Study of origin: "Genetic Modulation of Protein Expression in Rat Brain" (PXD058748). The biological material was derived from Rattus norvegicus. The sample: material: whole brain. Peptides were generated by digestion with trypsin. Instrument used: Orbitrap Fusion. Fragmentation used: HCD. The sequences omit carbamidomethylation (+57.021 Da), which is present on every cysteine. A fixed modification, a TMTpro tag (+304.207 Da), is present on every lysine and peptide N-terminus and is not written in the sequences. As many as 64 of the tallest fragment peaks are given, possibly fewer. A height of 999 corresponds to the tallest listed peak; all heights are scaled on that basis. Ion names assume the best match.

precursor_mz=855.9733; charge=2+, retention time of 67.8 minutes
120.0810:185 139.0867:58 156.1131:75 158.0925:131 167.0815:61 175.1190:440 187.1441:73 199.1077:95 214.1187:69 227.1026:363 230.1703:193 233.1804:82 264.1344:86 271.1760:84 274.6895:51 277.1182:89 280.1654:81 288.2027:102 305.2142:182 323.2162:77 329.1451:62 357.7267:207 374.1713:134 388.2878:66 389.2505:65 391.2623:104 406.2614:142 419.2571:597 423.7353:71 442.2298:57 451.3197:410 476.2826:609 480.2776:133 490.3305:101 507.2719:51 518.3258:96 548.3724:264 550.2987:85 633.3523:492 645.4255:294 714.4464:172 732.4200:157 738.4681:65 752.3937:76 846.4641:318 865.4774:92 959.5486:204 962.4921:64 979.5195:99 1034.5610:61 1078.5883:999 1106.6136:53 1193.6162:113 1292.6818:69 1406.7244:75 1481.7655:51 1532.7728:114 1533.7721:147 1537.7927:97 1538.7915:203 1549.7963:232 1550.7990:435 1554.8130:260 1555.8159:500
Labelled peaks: 175.1190 y1 +R | 288.2027 y2 +I | 389.2505 y3 +T | 476.2826 y4 +S | 752.3937 y6 +FE | 865.4774 y7 +L | 979.5195 y8 +N | 1078.5883 y9 +V | 1193.6162 y10 +D | 1292.6818 y11 +V | 419.2571 b1 +N | 518.3258 b2 +V | 633.3523 b3 +D | 732.4200 b4 +V | 846.4641 b5 +N | 959.5486 b6 +L | 1106.6136 b7 +F | 158.0925 y1-NH3 | 271.1760 y2-NH3 | 962.4921 y8-NH3 | 1406.7244 b10-NH3 | 391.2623 a1 | 490.3305 a2 | 214.1187 internal VN | 277.1182 internal FE | 329.1451 internal DVN | 442.2298 internal DVNL | 120.0810 imm(F) | 305.2142 whole tag
Top hit: NVDVNLFESTIR (very strong)
Calculated monoisotopic mass: 1709.9273 Da
Precursor error: +2.8 ppm
Cleavages seen: 11 of 11
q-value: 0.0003
Protein: Endoplasmic reticulum mannosyl-oligosaccharide 1,2-alpha-mannosidase (Man1b1, B2GUY0)
Location: 281-292
Species: Rattus norvegicus
Measured neutral mass: 1709.932 Da
Stretches of unproven order: none